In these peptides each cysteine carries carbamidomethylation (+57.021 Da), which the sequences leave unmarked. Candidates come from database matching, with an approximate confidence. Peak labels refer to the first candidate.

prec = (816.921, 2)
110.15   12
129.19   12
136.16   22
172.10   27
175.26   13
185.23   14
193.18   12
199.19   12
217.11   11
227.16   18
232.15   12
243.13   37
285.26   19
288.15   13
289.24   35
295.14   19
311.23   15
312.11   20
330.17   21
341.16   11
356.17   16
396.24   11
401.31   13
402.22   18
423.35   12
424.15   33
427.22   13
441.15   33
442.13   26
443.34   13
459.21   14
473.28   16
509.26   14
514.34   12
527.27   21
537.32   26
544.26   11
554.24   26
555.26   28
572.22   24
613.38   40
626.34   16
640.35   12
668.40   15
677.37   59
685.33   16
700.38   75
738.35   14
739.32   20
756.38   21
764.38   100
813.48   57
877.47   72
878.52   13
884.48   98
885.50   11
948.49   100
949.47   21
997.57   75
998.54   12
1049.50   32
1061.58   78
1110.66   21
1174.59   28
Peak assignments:
172.10,b2
175.26,y1
232.15,y2
243.13,b3
289.24,y3
312.11,b4-18
330.17,b4
402.22,y4
441.15,b5-18
459.21,b5
473.28,y5
544.26,a6
554.24,b6-18
555.26,b6-17
572.22,b6
668.40,b7-17
677.37,y7
685.33,b7
738.35,b8-18
739.32,b8-17
756.38,b8
764.38,y8
877.47,y9
878.52,y9 iso1
948.49,y10
949.47,y10 iso1
1061.58,y11
1174.59,y12
Top candidate: GNASEILALSGM(ox)ALGGR 0.99
Modified residues: oxidation on M12; Molecular formula: C67H117N21O24S; Explained intensity: 51%; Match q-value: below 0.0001; Measured neutral mass: 1631.827 Da; Order not fixed by the main ion series: G1-N2, G11-M12

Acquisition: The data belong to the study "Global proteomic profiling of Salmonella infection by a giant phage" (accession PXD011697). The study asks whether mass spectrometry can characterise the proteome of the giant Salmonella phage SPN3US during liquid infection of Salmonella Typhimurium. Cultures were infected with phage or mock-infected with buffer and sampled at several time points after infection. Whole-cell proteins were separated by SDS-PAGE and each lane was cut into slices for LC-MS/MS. Proteolysis was carried out with trypsin. Measurements were performed with Orbitrap Fusion Lumos as the instrument. MS2 resolution: low (0.5 m/z tolerance).